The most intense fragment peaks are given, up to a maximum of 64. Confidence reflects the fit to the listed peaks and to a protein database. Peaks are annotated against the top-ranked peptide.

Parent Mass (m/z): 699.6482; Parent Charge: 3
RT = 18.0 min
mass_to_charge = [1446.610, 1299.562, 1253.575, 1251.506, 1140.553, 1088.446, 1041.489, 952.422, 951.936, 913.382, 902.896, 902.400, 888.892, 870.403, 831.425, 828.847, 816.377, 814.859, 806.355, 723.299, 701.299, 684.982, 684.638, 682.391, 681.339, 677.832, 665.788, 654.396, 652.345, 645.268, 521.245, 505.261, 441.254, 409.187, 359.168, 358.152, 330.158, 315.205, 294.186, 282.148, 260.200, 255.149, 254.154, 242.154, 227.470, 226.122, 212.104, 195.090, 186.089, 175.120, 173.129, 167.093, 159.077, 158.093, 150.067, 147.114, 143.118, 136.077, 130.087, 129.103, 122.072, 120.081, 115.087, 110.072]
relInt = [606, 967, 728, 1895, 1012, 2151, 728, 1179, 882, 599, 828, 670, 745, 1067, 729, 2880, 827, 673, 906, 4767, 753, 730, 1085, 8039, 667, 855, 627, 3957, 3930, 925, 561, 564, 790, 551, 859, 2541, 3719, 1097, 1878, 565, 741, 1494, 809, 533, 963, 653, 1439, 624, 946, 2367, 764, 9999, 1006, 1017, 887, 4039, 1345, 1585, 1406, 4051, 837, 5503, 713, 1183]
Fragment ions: 147.11 = y1 +K; 294.19 = y2 +F; 441.25 = y3 +F; 652.35 = y5 +PN; 870.40 = y15^2+; 951.94 = y16^2+ +Y; 358.15 = b2 +H(cam)Y; 645.27 = b5 +SEA; 665.79 = b11^2+; 723.30 = b12^2+ +D; 828.85 = b14^2+ +PN; 902.40 = b15^2+ +F; 129.10 = y1-18; 130.09 = y1-17; 167.09 = a1; 330.16 = a2; 212.10 = internal PN; 409.19 = internal NFF; 110.07 = imm H; 120.08 = imm F; 136.08 = imm Y; 902.90 = b15^2+ M+1
Proposed peptide: H(cam)YSEAVADREDDPNFFK 75%; alternatively (cam)-HYSEAVADREDDPNFFK 15%
Species: Homo sapiens | Neutral mass: 2095.923 Da

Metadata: Sampled organism(s): Homo sapiens. Peptides separated by nano-LC and analysed on a Q Exactive HF-X with nanospray ESI; full scan m/z 350-1500 at 60000 resolution, top-40 HCD MS/MS at 15000 resolution, NCE 27%. enzyme=trypsin. MS2 fragmentation method: HCD.